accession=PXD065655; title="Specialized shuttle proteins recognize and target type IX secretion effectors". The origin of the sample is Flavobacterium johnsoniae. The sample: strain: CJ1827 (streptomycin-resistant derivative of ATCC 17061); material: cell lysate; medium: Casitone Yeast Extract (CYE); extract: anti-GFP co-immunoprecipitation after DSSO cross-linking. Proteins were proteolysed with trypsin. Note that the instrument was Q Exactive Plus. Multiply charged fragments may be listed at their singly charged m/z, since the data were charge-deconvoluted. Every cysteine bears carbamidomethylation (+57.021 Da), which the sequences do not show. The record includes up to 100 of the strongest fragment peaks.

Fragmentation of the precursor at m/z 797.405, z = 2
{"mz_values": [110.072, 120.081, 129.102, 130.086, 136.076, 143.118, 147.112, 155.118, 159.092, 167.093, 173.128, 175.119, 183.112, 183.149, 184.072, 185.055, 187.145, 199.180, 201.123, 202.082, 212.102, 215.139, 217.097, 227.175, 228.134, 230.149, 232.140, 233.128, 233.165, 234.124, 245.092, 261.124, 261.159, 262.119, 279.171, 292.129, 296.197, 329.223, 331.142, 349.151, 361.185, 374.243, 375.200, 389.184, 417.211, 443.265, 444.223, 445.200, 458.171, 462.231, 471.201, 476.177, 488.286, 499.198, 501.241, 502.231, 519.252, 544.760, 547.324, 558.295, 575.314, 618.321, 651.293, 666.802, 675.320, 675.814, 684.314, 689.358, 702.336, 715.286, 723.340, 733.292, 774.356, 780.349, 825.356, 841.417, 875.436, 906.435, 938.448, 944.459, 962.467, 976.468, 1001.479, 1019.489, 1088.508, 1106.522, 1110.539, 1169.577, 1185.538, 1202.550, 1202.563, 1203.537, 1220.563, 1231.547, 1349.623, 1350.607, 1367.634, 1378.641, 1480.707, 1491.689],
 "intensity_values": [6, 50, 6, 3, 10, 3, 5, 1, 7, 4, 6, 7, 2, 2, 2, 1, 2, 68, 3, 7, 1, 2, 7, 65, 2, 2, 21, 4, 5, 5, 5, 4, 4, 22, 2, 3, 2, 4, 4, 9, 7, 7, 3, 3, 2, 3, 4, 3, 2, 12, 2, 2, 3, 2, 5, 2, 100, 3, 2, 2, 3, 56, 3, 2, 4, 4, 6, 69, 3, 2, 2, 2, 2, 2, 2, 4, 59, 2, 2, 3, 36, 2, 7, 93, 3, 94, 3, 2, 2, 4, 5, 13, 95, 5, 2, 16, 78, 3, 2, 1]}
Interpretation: LLFNSGSWAVGTEGR
Est. probability: 99%
Elemental formula: C71H108N20O22; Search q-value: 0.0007
Fragment matches:
mz,ion
120.081,F immonium
159.092,W immonium
175.119,y1
184.072,int NS-H2O
199.180,a2
202.082,int NS
227.175,b2
228.134,int AVG
232.140,y2
233.165,int LF-CO
234.124,int FN-CO
261.159,int LF
262.119,int FN
331.142,int GSW
349.151,int FNS
361.185,y3
374.243,b3
375.200,int LFN
444.223,y4-H2O
445.200,y4-NH3
462.231,y4
488.286,b4
501.241,y5-H2O
519.252,y5
544.760,y11-H2O++
547.324,a5
558.295,b5-NH3
575.314,b5
618.321,y6
675.320,y13-H2O++
675.814,y13-NH3++
684.314,y13++
689.358,y7
875.436,y8
944.459,y9-H2O
962.467,y9
1001.479,y10-H2O
1019.489,y10
1088.508,y11-H2O
1106.522,y11
1202.550,y12-H2O
1203.537,y12-NH3
1220.563,y12
1349.623,y13-H2O
1350.607,y13-NH3
1367.634,y13
1480.707,y14